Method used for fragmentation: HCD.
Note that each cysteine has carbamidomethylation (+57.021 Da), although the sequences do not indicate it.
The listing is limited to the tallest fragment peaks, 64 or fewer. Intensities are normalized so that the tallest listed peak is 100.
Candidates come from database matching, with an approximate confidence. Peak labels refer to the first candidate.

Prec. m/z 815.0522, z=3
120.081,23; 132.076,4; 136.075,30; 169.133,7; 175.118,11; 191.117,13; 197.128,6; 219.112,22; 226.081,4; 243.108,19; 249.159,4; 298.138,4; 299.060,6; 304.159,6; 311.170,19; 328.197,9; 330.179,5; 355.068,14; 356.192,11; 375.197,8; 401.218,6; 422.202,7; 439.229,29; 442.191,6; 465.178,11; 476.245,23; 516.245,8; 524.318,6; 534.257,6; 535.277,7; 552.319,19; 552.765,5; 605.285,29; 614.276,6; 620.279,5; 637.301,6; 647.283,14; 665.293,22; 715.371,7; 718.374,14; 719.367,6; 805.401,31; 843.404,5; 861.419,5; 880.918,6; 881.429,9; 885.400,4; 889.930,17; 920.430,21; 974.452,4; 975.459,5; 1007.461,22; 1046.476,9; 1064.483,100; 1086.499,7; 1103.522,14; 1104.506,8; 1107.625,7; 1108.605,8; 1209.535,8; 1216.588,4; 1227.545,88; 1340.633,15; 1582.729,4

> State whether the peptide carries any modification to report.
No reportable modification.

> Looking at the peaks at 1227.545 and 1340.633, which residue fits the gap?
Peak-to-peak difference 113.088; matches leucine or isoleucine (L/I), residue mass 113.084.

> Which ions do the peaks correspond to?
immonium F = 120.081; immonium Y = 136.075; int PV-CO = 169.133; y1 = 175.118; a2 = 191.117; int PV = 197.128; b2 = 219.112; int NQ = 243.108; y2 = 304.159; int PVN = 311.170; int NQL = 356.192; y3 = 375.197; int PVNQ = 439.229; b4 = 465.178; y4 = 476.245; y5 = 605.285; y11^2+ = 614.276; a6 = 637.301; b6-H2O = 647.283; b6 = 665.293; int PVNQLY = 715.371; y6 = 718.374; y7 = 805.401; b8-H2O = 843.404; b8 = 861.419; y16-H2O^2+ = 880.918; y16^2+ = 889.930; y8 = 920.430; b9 = 975.459; y9 = 1007.461; y10-H2O = 1046.476; y10 = 1064.483; b10-NH3 = 1086.499; b10 = 1103.522; y20-NH3^2+ = 1104.506; y11-H2O = 1209.535; b11 = 1216.588; y11 = 1227.545; y12 = 1340.633; y14 = 1582.729

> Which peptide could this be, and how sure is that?
FAMDSLPVNQLYGSDSLETAER
How sure: very strong
Also possible: none

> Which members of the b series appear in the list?
b2, b4, b6, b8, b9, b10 and b11.

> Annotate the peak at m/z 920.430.
You are looking at y8 at m/z 920.430, which corresponds to the last 8 residues (DSLETAER), charge 1+.